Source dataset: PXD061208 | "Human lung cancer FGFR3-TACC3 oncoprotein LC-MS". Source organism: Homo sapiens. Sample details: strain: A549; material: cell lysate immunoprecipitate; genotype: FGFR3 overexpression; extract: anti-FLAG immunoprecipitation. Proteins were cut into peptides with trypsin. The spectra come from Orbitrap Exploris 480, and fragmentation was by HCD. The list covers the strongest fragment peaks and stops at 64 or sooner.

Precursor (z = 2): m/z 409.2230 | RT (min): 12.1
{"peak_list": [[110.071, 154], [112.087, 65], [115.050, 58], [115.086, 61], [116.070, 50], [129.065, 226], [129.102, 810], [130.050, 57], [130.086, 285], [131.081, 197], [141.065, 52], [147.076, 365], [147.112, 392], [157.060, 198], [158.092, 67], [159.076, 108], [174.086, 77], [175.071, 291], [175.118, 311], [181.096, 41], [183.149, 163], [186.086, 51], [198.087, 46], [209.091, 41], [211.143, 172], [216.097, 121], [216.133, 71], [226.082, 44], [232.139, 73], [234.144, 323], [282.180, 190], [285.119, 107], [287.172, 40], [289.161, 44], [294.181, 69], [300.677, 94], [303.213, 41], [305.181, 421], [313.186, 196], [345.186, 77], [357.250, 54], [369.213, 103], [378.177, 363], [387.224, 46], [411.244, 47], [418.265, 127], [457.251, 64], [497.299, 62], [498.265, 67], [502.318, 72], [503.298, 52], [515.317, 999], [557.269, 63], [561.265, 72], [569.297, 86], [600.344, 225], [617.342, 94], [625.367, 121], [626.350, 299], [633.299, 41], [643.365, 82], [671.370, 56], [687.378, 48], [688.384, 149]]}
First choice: SSQPLASK (99%)
Modifications: none
Molecular formula: C34H60N10O13
Calculated monoisotopic mass: 816.4341 Da
Mass error: -3.3 ppm
Matched intensity: 64%
Bond coverage: 6 of 7
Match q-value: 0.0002
Species: Homo sapiens
Explained peaks: y5 = 515.317, y1-H2O = 129.102, y3 = 305.181, y1 = 147.112, a2 = 147.076, y2 = 234.144, y6-NH3 = 626.350, b2 = 175.071, y1-NH3 = 130.086, b2-H2O = 157.060, int(AS-CO) = 131.081, y6-H2O(2+) = 313.186, int(PLA) = 282.180, int(PL) = 211.143, int(PL-CO) = 183.149, y4 = 418.265, y6-H2O = 625.367, int(SQ) = 216.097, int(AS) = 159.076, b3-H2O = 285.119, int(PLAS) = 369.213, y2-H2O = 216.133, int(AS-H2O) = 141.065, int(SQ-H2O) = 198.087, y3-H2O = 287.172